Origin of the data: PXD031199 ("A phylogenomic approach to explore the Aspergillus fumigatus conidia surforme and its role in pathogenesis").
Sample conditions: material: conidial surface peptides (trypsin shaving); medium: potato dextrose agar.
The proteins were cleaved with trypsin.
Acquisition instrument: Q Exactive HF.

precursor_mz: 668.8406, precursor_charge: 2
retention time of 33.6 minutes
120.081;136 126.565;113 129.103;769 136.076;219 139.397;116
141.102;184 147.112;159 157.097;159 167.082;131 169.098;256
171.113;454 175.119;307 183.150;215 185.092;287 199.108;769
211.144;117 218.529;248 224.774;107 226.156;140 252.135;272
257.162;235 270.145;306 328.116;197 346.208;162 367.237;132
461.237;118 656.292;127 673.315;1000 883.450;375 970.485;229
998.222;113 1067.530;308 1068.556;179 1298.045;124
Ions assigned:
y1 +K: 147.112
y3 +AQ: 346.208
y4 +D: 461.237
y6 +PD: 673.315
y8 +PL: 883.450
y9 +S: 970.485
b2 +TP: 199.108
y1-H2O: 129.103
y2-H2O: 257.162
y6-NH3: 656.292
a2: 171.113
int PDD: 328.116
Peptide candidates:
#1 TPPASPLPDDAQK | possible
#2 TPAPSPLPDDAQK | possible
The peaks leave doubt about the order of one residue pair.